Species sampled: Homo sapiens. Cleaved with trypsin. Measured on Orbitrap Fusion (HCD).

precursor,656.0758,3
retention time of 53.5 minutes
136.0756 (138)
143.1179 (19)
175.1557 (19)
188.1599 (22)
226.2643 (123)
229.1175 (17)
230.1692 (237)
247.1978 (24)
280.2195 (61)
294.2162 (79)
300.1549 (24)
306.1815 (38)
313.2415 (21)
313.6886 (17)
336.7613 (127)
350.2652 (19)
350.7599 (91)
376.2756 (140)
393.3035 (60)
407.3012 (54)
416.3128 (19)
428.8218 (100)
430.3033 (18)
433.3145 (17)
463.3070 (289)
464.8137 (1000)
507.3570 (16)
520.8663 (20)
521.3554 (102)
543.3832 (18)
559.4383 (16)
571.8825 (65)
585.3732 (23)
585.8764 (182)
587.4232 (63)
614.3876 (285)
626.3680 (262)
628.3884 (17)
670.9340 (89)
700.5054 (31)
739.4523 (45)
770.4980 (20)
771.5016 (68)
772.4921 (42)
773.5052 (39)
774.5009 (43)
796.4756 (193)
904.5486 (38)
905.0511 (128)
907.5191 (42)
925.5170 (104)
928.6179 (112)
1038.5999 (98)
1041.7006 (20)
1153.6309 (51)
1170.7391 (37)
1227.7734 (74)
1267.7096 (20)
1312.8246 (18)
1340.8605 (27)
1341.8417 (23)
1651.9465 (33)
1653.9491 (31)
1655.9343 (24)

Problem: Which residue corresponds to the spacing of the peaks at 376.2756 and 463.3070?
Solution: The residue mass of serine (S) is 87.0320, which matches the gap of 87.0314.

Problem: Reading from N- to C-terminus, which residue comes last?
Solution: The residue is lysine (K).

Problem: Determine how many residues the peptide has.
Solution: Residue count: 11.

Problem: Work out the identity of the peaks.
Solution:
mz,ion
376.2756,y1 +K[TMT6plex]
463.3070,y2 +S
626.3680,y3 +Y
313.6886,y3^2+
739.4523,y4 +L
796.4756,y5 +G
925.5170,y6 +E
1038.5999,y7 +I
1153.6309,y8 +D
587.4232,b1 +[TMT6plex]-K[TMT6plex]
294.2162,b1^2+
700.5054,b2 +L
350.7599,b2^2+
407.3012,b3^2+ +L
928.6179,b4 +D
464.8137,b4^2+
1041.7006,b5 +I
521.3554,b5^2+
1170.7391,b6 +E
585.8764,b6^2+
1227.7734,b7 +G
614.3876,b7^2+
1340.8605,b8 +L
670.9340,b8^2+
559.4383,a1
229.1175,LD internal
300.1549,IEG internal
136.0756,imm(Y)
230.1692,whole tag

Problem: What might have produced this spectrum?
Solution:
#1 [TMT6plex]-K[TMT6plex]LLDIEGLYSK[TMT6plex] 99%